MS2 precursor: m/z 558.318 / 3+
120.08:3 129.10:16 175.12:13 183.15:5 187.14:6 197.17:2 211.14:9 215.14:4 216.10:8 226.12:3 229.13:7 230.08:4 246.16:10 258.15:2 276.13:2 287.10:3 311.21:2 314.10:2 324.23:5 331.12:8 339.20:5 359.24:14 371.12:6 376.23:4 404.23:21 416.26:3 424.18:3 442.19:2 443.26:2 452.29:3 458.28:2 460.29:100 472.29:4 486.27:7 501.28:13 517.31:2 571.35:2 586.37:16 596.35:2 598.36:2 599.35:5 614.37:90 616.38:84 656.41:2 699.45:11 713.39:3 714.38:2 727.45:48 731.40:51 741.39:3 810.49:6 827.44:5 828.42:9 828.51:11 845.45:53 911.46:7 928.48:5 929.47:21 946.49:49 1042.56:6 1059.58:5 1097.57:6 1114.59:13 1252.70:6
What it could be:
1. KFGAPLITNDGVTIAR [99%]
PTMs: none
Elemental formula: C75H125N21O22
Calculated mass: 1671.9308 Da
Explained intensity: 90%
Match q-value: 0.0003
Observed mass: 1671.932 Da
Order not fixed by the main ion series: K1-A4
Peaks accounted for: 120.08 is Imm-F, 175.12 is y(1), 183.15 is internal-PL-CO, 187.14 is internal-IT-CO, 211.14 is internal-PL, 215.14 is internal-IT, 216.10 is internal-TN, 226.12 is internal-GAP, 229.13 is y(2)-NH3, 230.08 is internal-ND, 246.16 is y(2), 258.15 is internal-GVT, 276.13 is internal-FGA, 287.10 is internal-NDG, 324.23 is internal-PLI, 331.12 is internal-TND, 339.20 is internal-GAPL, 359.24 is y(3), 376.23 is a(4), 404.23 is b(4), 443.26 is y(4)-NH3, 460.29 is y(4), 501.28 is b(5), 586.37 is a(6), 596.35 is b(6)-H2O, 598.36 is y(6)-H2O, 599.35 is y(6)-NH3, 614.37 is b(6), 616.38 is y(6), 699.45 is a(7), 713.39 is y(7)-H2O, 714.38 is y(7)-NH3, 727.45 is b(7), 731.40 is y(7), 810.49 is b(8)-H2O, 827.44 is y(8)-H2O, 828.42 is y(8)-NH3, 845.45 is y(8), 928.48 is y(9)-H2O, 929.47 is y(9)-NH3, 946.49 is y(9), 1042.56 is y(10)-NH3, 1059.58 is y(10), 1097.57 is b(11)-NH3, 1114.59 is b(11), 1252.70 is y(12)-NH3

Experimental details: Digested with trypsin. Data were collected on Orbitrap Exploris 480.